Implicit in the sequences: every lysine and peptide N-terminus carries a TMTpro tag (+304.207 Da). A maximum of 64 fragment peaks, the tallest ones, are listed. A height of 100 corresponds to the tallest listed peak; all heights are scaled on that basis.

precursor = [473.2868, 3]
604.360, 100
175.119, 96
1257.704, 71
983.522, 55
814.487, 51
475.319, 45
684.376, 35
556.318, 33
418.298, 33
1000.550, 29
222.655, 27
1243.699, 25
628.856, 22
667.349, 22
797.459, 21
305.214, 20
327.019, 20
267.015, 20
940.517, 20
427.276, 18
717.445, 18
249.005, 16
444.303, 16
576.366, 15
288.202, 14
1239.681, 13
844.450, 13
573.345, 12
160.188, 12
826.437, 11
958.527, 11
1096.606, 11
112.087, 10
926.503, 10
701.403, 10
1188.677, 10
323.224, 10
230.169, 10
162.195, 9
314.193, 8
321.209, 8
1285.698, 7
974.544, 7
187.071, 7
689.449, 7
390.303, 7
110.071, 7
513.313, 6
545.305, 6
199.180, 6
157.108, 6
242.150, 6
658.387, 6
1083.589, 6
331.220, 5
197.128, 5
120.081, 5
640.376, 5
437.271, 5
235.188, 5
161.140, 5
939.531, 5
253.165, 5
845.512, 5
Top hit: LGELQELRR (0.99)
Modified residues: only the fixed ones
Theoretical neutral mass: 1416.8374 Da
Explained intensity: 62%
Bond coverage: 8 of 8
Measured neutral mass: 1416.839 Da
Order taken from the database: none
Fragment ions: y1 175.12; y2 331.22; y3 444.30; y3^2 222.66; y4 573.35; y5 701.40; y6 814.49; y8 1000.55; b1 418.30; b2 475.32; b3 604.36; b4 717.45; b6 974.54; y1-H2O 157.11; y2-NH3 314.19; y3-NH3 427.28; y4-NH3 556.32; y5-NH3 684.38; y6-NH3 797.46; y7-NH3 926.50; y8-NH3 983.52; a1 390.30; a3 576.37; a4 689.45; int(GE) 187.07; int(LQ) 242.15; imm. R-NH3 112.09; intact tag 305.21

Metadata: Derived from Mus musculus. Sample details: strain: C57BL/6J; genotype: wild type; mixed in run: ages 6, 15, 24 and 30 months. Cleavage enzyme: trypsin. Spectrometer: Orbitrap Fusion Lumos.